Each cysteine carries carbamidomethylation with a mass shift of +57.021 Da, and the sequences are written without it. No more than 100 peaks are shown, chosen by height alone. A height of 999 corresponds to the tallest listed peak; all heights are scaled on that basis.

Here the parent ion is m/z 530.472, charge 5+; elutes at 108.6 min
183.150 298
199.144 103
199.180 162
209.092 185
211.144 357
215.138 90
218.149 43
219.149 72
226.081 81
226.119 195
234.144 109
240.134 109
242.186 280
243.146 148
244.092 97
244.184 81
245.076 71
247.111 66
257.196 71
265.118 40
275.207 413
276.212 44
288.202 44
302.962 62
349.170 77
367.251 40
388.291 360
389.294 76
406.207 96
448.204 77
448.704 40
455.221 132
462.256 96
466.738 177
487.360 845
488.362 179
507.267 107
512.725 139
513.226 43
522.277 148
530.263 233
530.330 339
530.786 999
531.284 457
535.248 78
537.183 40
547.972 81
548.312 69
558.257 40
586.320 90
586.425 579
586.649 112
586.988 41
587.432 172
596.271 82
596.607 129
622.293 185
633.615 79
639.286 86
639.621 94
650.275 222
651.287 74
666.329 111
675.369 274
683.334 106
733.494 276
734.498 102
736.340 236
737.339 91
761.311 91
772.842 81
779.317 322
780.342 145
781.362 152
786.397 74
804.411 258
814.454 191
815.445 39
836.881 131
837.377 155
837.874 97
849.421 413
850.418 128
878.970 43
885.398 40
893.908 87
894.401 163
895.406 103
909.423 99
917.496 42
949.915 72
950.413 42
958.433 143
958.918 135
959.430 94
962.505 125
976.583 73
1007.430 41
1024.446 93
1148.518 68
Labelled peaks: internal VV (199.144), internal EN-H2O (226.081), b2-NH3 (226.119), internal LK (242.186), b2 (243.146), internal EN (244.092), y4(2+) (244.184), internal ED (245.076), y2-H2O (257.196), y2 (275.207), y2 M+1 (276.212), y6(2+) (367.251), y3 (388.291), y3 M+1 (389.294), b3 (406.207), y4 (487.360), y4 M+1 (488.362), internal IN[Deamidated]HR (522.277), b4 (535.248), internal YEDE (537.183), y14(3+) (547.972), b14(3+) (558.257), y15(3+) (586.320), y5 (586.425), y15(3+) M+1 (586.649), y15(3+) M+2 (586.988), y5 M+1 (587.432), b15(3+) (596.271), b15(3+) M+1 (596.607), b16(3+) (639.286), b16(3+) M+1 (639.621), b5 (650.275), y6 (733.494), y6 M+1 (734.498), b6-H2O (761.311), b6 (779.317), b14(2+) (836.881), b14(2+) M+1 (837.377), b14(2+) M+2 (837.874), y15(2+) (878.970), b15-NH3(2+) (885.398), b15(2+) (893.908), b16-NH3(2+) (949.915), b16-NH3(2+) M+1 (950.413), b16(2+) (958.433), y8 (976.583), b8 (1007.430)
Putative peptide: NKYEDEIN[Deamidated]HRTAAENEFVVLKK
How sure: 98%
Modified residues: deamidation on N8; Monoisotopic mass: 2647.3242 Da; Explained intensity: 46%; Protein match: Keratin, type II cytoskeletal 7 (KRT7, P08729); Residues: 178-199; Neutral mass: 2647.324 Da; Order not shown by the fragments: N1-K2, H9-E14
Apparently also in the isolation window: PLLNDGQFR (2+), giving b2 (211.144), y4 (507.267), y5 (622.293), y6 (736.340), y7 (849.421), y8 (962.505)

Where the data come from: The material is from Homo sapiens. Experimental condition: material: high-grade serous ovarian tumour tissue; clinical group: high-grade serous ovarian cancer. Protein cleavage by trypsin. Fragmentation | HCD.